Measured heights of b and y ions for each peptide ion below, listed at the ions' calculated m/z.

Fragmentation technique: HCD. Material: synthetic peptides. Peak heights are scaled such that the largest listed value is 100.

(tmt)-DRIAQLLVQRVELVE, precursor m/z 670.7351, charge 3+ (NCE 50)
148.060 35 y(1)+
247.129 13 y(2)+
251.153 42 b(2)++
307.695 8 b(3)++
343.213 16 b(4)++
345.197 32 b(1)+
407.243 65 b(5)++
463.785 80 b(6)++
486.280 5 y(8)++
501.298 11 b(2)+
520.327 100 b(7)++
569.861 44 b(8)++
599.364 4 y(10)++
614.382 4 b(3)+
633.890 25 b(9)++
685.419 20 b(4)+
744.425 9 y(6)+
813.478 21 b(5)+
872.484 5 y(7)+
882.538 6 b(13)++
926.562 16 b(6)+
971.552 7 y(8)+
1039.646 13 b(7)+
1084.636 6 y(9)+
1138.715 7 b(8)+
1266.773 3 b(9)+

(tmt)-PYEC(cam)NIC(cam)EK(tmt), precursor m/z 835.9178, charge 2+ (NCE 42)
327.223 10 b(1)+
376.276 100 y(1)+
490.286 53 b(2)+
505.318 33 y(2)+
619.329 67 b(3)+
665.349 66 y(3)+
778.433 19 y(4)+
779.360 28 b(4)+
892.476 14 y(5)+
893.402 73 b(5)+
1006.487 17 b(6)+
1052.507 15 y(6)+
1166.517 5 b(7)+
1181.549 5 y(7)+
1295.560 4 b(8)+
1344.613 4 y(8)+

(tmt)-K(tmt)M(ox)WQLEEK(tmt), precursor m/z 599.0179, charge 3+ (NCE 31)
294.218 18 b(1)++
367.735 18 b(2)++
376.276 55 y(1)+
460.775 27 b(3)++
505.318 55 y(2)+
524.804 100 b(4)++
581.346 36 b(5)++
634.361 64 y(3)+
645.868 36 b(6)++
710.389 27 b(7)++
747.445 82 y(4)+
875.504 27 y(5)+
1061.583 9 y(6)+

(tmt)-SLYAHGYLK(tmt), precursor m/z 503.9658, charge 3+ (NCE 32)
317.202 3 b(1)+
376.276 49 y(1)+
401.226 42 b(5)++
423.755 27 y(5)++
429.737 67 b(6)++
430.286 8 b(2)+
459.274 3 y(6)++
489.360 52 y(2)+
511.269 22 b(7)++
567.811 5 b(8)++
593.350 35 b(3)+
652.423 30 y(3)+
664.387 100 b(4)+
709.445 86 y(4)+
801.446 2 b(5)+
846.503 4 y(5)+
858.467 2 b(6)+

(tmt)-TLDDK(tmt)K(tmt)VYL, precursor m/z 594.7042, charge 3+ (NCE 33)
295.165 3 y(2)+
331.218 8 b(1)+
444.302 5 b(2)+
516.310 5 b(5)++
554.878 100 y(5)++
559.329 52 b(3)+
612.392 92 y(6)++
669.905 6 y(7)++
674.356 42 b(4)+
694.939 2 b(6)++
726.447 14 y(8)++
744.474 2 b(7)++
751.492 3 y(4)+

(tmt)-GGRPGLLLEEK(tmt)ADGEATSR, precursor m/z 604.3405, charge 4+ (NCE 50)
175.119 71 y(1)+
250.661 13 b(3)++
262.151 14 y(2)+
287.192 11 b(1)+
327.698 5 b(5)++
363.199 4 y(3)+
384.240 6 b(6)++
434.236 40 y(4)+
440.782 8 b(7)++
497.324 8 b(8)++
500.314 7 b(3)+
536.999 2 b(11)+++
561.845 18 b(9)++
563.278 3 y(5)+
599.021 13 b(13)+++
618.028 3 b(14)+++
620.300 100 y(6)+
626.367 13 b(10)++
646.836 5 y(10)++
654.388 3 b(5)+
735.327 14 y(7)+
747.414 3 b(18)+++
767.473 5 b(6)+
806.364 20 y(8)+
880.557 5 b(7)+
1122.683 7 b(9)+
1251.726 8 b(10)+

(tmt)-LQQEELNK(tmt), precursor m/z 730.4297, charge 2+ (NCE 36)
343.254 100 b(1)+
376.276 88 y(1)+
471.313 81 b(2)+
490.319 68 y(2)+
599.371 42 b(3)+
603.403 61 y(3)+
728.414 59 b(4)+
732.445 45 y(4)+
857.457 93 b(5)+
861.488 49 y(5)+
970.541 44 b(6)+
989.547 50 y(6)+
1084.584 30 b(7)+
1117.605 73 y(7)+